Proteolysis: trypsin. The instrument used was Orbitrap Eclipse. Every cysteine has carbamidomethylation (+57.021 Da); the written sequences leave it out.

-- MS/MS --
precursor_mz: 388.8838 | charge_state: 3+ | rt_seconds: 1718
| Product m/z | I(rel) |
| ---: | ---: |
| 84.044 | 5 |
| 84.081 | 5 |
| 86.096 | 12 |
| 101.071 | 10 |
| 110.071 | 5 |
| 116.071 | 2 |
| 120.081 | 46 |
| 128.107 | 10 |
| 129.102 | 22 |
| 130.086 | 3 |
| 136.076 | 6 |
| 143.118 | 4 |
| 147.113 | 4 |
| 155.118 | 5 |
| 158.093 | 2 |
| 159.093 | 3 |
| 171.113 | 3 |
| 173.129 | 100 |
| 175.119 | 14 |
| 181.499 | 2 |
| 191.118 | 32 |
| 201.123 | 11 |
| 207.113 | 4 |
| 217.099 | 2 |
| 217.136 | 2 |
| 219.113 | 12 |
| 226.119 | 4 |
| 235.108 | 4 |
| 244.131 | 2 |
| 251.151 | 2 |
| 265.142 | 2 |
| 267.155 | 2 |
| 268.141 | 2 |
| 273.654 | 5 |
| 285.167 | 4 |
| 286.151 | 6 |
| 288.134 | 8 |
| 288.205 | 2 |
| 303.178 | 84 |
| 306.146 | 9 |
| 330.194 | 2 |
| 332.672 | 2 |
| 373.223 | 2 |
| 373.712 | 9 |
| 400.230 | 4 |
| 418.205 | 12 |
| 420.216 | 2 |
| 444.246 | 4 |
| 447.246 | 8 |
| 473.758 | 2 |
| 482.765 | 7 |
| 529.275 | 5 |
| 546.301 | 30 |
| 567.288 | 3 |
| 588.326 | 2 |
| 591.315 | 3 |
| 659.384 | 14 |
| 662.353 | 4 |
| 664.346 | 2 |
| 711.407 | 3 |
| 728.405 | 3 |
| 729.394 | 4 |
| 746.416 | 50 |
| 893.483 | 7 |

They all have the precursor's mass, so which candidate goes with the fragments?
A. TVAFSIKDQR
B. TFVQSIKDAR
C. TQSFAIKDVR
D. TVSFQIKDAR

(A)

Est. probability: 0.99
Annotation: 173.129 -> a_2 | 303.178 -> y_2 | 746.416 -> y_6 | 120.081 -> F immonium | 191.118 -> AF-CO internal | 546.301 -> y_4 | 659.384 -> y_5 | 175.119 -> y_1 | 219.113 -> AF internal | 86.096 -> L/I immonium | 418.205 -> y_3 | 201.123 -> b_2 | 101.071 -> Q immonium | 373.712 -> y_6(2+) | 306.146 -> AFS internal | 288.134 -> AFS-H2O internal | 447.246 -> y_7(2+) | 482.765 -> y_8(2+) | 893.483 -> y_7 | 286.151 -> y_2-NH3 | 84.081 -> K-NH3 immonium | 273.654 -> y_4(2+) | 84.044 -> Q-NH3 immonium | 529.275 -> y_4-NH3 | 143.118 -> VA-CO internal | 444.246 -> SIKD internal | 729.394 -> y_6-NH3 | 235.108 -> FS internal | 207.113 -> FS-CO internal | 285.167 -> y_2-H2O | 171.113 -> VA internal | 728.405 -> y_6-H2O | 265.142 -> y_4-NH3(2+) | 330.194 -> y_5(2+) | 158.093 -> y_1-NH3 | 473.758 -> y_8-H2O(2+) | 217.099 -> FS-H2O internal | 244.131 -> KD internal